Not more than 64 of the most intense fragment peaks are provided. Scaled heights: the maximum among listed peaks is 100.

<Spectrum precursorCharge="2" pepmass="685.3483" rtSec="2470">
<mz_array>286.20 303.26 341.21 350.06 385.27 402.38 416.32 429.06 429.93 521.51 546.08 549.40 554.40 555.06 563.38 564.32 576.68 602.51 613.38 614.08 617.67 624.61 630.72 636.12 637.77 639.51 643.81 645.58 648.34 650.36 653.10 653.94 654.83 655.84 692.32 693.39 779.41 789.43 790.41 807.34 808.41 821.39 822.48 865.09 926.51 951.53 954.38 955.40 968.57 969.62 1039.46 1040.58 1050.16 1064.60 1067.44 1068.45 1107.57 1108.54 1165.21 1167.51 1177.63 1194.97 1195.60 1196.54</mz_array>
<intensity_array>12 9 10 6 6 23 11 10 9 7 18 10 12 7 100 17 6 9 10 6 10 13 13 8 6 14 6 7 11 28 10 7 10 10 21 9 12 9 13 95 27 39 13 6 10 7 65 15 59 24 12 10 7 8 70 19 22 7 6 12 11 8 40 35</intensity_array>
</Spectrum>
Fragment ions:
303.26	y(2)
416.32	y(3)
563.38	y(4)
692.32	y(5)
821.39	y(6)
968.57	y(7)
613.38	y(9)²⁺
549.40	b(4)
807.34	b(6)
954.38	b(7)
1067.44	b(8)
1195.60	b(9)
951.53	y(7)-NH3
1107.57	y(8)-NH3
385.27	b(3)-NH3
789.43	b(6)-H2O
790.41	b(6)-NH3
1177.63	b(9)-H2O
650.36	a(5)
1039.46	a(8)
402.38	y(6)-H2O²⁺ or b(3)
564.32	y(4) M+1
693.39	y(5) M+1
808.41	b(6) M+1
822.48	y(6) M+1
955.40	b(7) M+1
969.62	y(7) M+1
1068.45	b(8) M+1
1108.54	y(8)-NH3 M+1
1196.54	b(9) M+1
Assignment: (+57.02)-STRFEEFLQR [90%]
Share of listed intensity explained: 72%; Cleavages seen: 8 of 9; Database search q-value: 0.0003; Measured neutral mass: 1368.682 Da

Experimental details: Sample species: Mus musculus. Conditions of this sample: material: heart ventricle lysate. Proteins were digested with trypsin. Run on LTQ Orbitrap Discovery, fragmented with CID. Low-resolution MS/MS; allow 0.5 m/z on fragment masses.